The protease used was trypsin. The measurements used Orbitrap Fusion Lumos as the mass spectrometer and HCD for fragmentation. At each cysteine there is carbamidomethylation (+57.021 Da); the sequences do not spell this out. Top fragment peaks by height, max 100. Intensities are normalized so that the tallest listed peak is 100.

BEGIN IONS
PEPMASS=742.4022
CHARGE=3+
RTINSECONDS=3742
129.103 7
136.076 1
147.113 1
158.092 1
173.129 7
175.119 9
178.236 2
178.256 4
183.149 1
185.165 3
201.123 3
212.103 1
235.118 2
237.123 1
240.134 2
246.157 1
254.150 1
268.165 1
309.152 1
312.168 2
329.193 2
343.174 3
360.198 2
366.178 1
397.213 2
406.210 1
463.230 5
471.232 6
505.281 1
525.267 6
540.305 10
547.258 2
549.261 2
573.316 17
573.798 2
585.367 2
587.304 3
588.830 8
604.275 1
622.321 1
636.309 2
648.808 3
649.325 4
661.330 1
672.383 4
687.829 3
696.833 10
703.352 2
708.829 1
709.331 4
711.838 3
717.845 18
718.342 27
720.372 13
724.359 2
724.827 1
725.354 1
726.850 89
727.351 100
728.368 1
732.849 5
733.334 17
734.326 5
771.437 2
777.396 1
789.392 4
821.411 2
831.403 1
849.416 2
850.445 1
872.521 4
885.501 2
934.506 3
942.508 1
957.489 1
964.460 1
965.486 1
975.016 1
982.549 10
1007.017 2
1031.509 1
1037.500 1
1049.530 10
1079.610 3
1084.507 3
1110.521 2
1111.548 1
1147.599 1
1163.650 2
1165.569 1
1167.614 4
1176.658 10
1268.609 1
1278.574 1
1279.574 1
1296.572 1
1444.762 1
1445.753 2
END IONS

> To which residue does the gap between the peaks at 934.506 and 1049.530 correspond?
The peaks are 115.024 apart, matching aspartate (D) with residue mass 115.027.

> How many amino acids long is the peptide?
Residue count: 20.

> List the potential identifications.
* SLEKEPHLDPPPNVVPFPGR, highly likely

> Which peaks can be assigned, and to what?
175.12 y1, 329.19 y3, 573.32 y5, 672.38 y6, 885.50 y8, 982.55 y9, 1079.61 y10, 540.31 y10²⁺, 1176.66 y11, 588.83 y11²⁺, 201.12 b2, 587.30 b5, 821.41 b7, 934.51 b8, 1049.53 b9, 525.27 b9²⁺, 573.80 b10²⁺, 622.32 b11²⁺, 777.40 b14²⁺, 158.09 y1-NH3, 312.17 y3-NH3, 1031.51 b9-H2O, 173.13 a2, 366.18 HLD internal, 406.21 PPPN internal, 463.23 PHLD internal, 505.28 PPPNV internal

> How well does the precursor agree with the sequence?
m/z calculated: 742.3953. Resulting error: +9.3 ppm.

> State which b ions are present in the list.
b2, b5, b7, b8, b9, b10, b11 and b14.

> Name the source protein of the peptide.
4Fe-4S ferredoxin, iron-sulfur binding protein (Moth_1194, Q2RJ81), residues 573 to 592; it is shared, with other genes numbering 1.

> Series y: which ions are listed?
y1, y3, y5, y6, y8, y9, y10 and y11.